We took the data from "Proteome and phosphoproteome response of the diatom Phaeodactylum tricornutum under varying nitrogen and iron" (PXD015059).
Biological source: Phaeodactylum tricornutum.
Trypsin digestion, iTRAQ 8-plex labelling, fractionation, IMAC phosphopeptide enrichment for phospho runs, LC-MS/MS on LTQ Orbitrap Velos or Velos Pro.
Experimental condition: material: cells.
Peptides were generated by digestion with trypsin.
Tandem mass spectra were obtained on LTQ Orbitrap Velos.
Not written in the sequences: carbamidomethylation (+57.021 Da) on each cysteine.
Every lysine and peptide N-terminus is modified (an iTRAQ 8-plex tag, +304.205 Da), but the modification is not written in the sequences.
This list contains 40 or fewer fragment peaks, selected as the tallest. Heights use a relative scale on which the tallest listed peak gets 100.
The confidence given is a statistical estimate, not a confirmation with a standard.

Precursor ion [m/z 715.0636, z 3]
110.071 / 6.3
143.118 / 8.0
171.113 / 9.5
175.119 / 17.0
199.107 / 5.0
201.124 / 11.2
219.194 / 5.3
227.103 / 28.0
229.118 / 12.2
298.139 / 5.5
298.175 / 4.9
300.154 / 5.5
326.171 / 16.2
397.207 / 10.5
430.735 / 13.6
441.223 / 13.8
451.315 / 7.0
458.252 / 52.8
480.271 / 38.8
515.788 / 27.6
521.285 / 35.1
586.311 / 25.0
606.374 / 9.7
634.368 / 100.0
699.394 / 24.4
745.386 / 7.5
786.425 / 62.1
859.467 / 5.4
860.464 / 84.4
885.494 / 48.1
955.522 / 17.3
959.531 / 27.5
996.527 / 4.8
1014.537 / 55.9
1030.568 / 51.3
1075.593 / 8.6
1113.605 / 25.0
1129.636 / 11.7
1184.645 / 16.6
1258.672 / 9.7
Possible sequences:
1) SEIPEVAVEVSLQPWR, probability 99%
PTMs: only the fixed ones
Theoretical neutral mass: 2142.1628 Da
Explained intensity: 84%
Cleavages seen: 12 of 15
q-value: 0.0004
Protein's organism: Phaeodactylum tricornutum
Marked peaks:
b_3 634.368
b_5 860.464
y_6 786.425
y_8 1014.537
y_3 458.252
b_7 1030.568
y_7 885.494
b_2 521.285
PE internal 227.103
b_6 959.531
y_4 586.311
y_9 1113.605
y_5 699.394
y_1 175.119
y_10 1184.645
PEV internal 326.171
y_3-NH3 441.223
EV internal 229.118
b_8 1129.636
SL internal 201.124
PEVA internal 397.207
b_9 1258.672
a_3 606.374
VA internal 171.113
VA-CO internal 143.118
EVA internal 300.154
PE-CO internal 199.107
y_8-H2O 996.527